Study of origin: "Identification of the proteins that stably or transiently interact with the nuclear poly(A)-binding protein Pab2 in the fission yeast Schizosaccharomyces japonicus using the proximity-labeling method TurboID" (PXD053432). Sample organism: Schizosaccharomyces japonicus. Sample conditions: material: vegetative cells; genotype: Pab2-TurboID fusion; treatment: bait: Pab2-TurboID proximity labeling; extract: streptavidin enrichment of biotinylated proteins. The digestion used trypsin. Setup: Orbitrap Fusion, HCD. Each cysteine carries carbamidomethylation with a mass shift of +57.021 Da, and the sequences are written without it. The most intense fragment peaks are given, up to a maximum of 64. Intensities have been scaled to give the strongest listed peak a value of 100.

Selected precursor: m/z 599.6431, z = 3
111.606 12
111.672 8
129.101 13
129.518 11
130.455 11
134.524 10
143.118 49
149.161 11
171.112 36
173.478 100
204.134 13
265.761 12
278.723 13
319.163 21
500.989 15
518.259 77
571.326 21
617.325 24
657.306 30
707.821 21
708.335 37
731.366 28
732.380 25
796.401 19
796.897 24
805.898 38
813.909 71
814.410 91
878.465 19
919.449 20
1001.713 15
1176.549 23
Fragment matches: 204.134 y2 +GK, 319.163 y3 +D, 518.259 y5 +AQ, 617.325 y6 +V, 731.366 y7 +N, 919.449 y9 +ST, 1176.549 y12 +GAE, 657.306 y13++ +H, 707.821 y14++ +T, 813.909 y16++ +VI, 171.112 b2 +AV, 878.465 b9, 129.101 y1-H2O, 814.410 y8-H2O, 143.118 a2
Shortlist:
* AVVITHGAESTNVAQDGK [near certain]
Modified residues: none
Calculated monoisotopic mass: 1795.9064 Da
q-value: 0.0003
Protein: Adenosine kinase (ado1, B6JXE2)
Organism: Schizosaccharomyces japonicus
Order not shown by the fragments: A1-V2, V3-I4, G7-E9, S10-T11, A14-Q15, G17-K18